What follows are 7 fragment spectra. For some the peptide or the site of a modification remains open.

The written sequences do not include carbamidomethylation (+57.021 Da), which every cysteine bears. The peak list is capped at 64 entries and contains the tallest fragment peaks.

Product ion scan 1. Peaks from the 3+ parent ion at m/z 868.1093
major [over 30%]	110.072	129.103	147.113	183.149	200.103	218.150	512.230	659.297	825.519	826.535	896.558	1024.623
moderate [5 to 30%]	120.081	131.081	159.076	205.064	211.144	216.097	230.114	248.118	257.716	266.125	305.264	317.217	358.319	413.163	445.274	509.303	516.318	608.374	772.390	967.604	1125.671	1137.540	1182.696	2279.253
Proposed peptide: GAHM(+15.99)VFITAGM(+15.99)GGGTGTGAAPIVAQVAK
Assignment confidence: very high, 99%
Precursor error: +0.7 ppm | Cleavages seen: 16 of 27 | From protein: Cell division protein FtsZ (ftsZ, Q0K6M9) | Protein positions: 94-121 | Taxon: Cupriavidus necator
Explained peaks: 110.072 imm. H, 120.081 imm. F, 129.103 y_1-H2O, 131.081 internal-GT-CO, 147.113 y_1, 159.076 internal-GT, 183.149 internal-PI-CO, 200.103 internal-AQ, 205.064 internal-GM(+15.99), 211.144 internal-PI, 216.097 internal-GGT, 218.150 y_2, 230.114 internal-TAG, 248.118 b_3-H2O, 266.125 b_3, 317.217 y_3, 413.163 b_4, 445.274 y_4, 512.230 b_5, 516.318 y_5, 608.374 internal-PIVAQV, 659.297 b_6, 772.390 b_7, 825.519 y_8, 896.558 y_9, 967.604 y_10, 1024.623 y_11, 1125.671 y_12, 1182.696 y_13

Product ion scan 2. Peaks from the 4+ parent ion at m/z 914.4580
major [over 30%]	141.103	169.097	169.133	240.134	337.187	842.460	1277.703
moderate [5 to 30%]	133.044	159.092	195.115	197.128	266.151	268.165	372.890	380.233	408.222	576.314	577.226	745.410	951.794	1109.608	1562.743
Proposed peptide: DSSWTPATANALCDGALAPAAPAPAPAPVAPPVVSSEK
Assignment confidence: low, 60%
Explained peaks: 133.044 imm. C(cam), 159.092 imm. W, 240.134 internal-APA, 266.151 internal-PAP, 268.165 internal-APV, 337.187 internal-PAAP, 408.222 internal-PAAPA, 577.226 b_5, 745.410 y_7, 842.460 y_8, 1109.608 y_11, 1277.703 y_13

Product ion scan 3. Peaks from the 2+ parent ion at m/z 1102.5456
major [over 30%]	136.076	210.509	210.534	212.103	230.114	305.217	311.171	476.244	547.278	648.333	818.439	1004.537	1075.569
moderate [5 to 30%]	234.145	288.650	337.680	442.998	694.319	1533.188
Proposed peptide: GATVGYYSTTQASVGLTAGGQSK
Assignment confidence: high, 90%
Precursor error: +0.4 ppm | Cleavages seen: 8 of 22 | From protein: Ysc84 actin-binding domain-containing protein (H16_A0495, Q0KEC6) | Protein positions: 97-119 | Taxon: Cupriavidus necator
Explained peaks: 136.076 imm. Y, 212.103 b_3-H2O, 230.114 b_3, 234.145 y_2, 311.171 b_4-H2O, 476.244 y_5, 547.278 y_6, 648.333 y_7, 694.319 b_7-H2O, 818.439 y_9, 1004.537 y_11, 1075.569 y_12

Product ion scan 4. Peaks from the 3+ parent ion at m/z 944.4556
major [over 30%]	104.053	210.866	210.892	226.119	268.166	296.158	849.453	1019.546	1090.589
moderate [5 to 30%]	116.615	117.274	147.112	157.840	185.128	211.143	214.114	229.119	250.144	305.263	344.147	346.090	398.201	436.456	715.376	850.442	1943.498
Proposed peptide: (-17.03)-QAIDDDSNQTGQMVAALAGLPQATFASK
Assignment confidence: low, 60%
Explained peaks: 104.053 imm. M, 147.112 y_1, 185.128 internal-AI, 211.143 internal-LP, 226.119 internal-PQ, 229.119 internal-ID, 268.166 a_3, 296.158 b_3, 398.201 internal-PQAT, 849.453 y_8, 1019.546 y_10, 1090.589 y_11

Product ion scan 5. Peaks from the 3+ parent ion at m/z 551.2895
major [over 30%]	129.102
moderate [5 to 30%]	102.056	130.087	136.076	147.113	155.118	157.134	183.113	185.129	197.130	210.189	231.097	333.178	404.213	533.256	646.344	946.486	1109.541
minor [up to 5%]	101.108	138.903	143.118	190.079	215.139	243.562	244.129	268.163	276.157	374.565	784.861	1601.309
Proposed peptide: KALTEYGDKLEAGEK
Assignment confidence: very high, 99%
Precursor error: +0.1 ppm | Cleavages seen: 8 of 14 | From protein: Chaperone protein DnaK (dnaK, Q0K757) | Protein positions: 549-563 | Taxon: Cupriavidus necator
Explained peaks: 101.108 a_1, 102.056 imm. E, 129.102 y_1-H2O, 130.087 y_1-NH3, 136.076 imm. Y, 147.113 y_1, 183.113 b_2-NH3, 276.157 y_2, 333.178 y_3, 404.213 y_4, 533.256 y_5, 646.344 y_6, 946.486 y_9, 1109.541 y_10

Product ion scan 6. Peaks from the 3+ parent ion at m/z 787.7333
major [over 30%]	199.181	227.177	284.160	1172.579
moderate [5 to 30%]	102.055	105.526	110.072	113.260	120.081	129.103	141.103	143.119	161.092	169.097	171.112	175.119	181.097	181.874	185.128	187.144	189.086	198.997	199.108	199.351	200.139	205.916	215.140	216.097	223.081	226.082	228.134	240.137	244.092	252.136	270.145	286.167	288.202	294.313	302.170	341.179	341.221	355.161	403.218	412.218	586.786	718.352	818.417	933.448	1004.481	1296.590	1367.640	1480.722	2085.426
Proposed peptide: IINEPTAAALAFGMDKNEKGDR
Assignment confidence: high, 90%
Precursor error: -0.6 ppm | Cleavages seen: 7 of 21 | From protein: Chaperone protein DnaK (dnaK, Q0K757) | Protein positions: 168-189 | Taxon: Cupriavidus necator
Explained peaks: 102.055 imm. E, 120.081 imm. F, 175.119 y_1, 199.181 a_2, 227.177 b_2, 252.136 internal-PTA-H2O, 270.145 internal-PTA, 341.221 b_3, 412.218 internal-PTAAA, 718.352 y_6, 1296.590 y_11, 1367.640 y_12, 1480.722 y_13

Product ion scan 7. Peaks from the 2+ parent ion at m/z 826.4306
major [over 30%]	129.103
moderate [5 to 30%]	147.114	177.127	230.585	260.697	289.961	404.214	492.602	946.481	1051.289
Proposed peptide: KALTEYGDKLEAGEK
Assignment confidence: low, 60%
Explained peaks: 129.103 y_1-H2O, 147.114 y_1, 404.214 y_4, 946.481 y_9

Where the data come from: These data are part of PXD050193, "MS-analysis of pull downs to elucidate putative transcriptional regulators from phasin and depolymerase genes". Taxonomy: Cupriavidus necator H16. Biotinylated promoter DNA on streptavidin magnetic beads pulled down proteins from French-press lysates. Eluates were separated by SDS-PAGE, then in-gel reduced, alkylated and trypsin-digested, and desalted on C18 StageTips. Analysis used a 50 cm C18 nanoLC column on a Q Exactive HF, DDA top10 HCD. Proteolytic enzyme: trypsin. The instrument was Q Exactive HF. Fragment peaks have been charge-reduced to 1+ wherever their charge could be determined.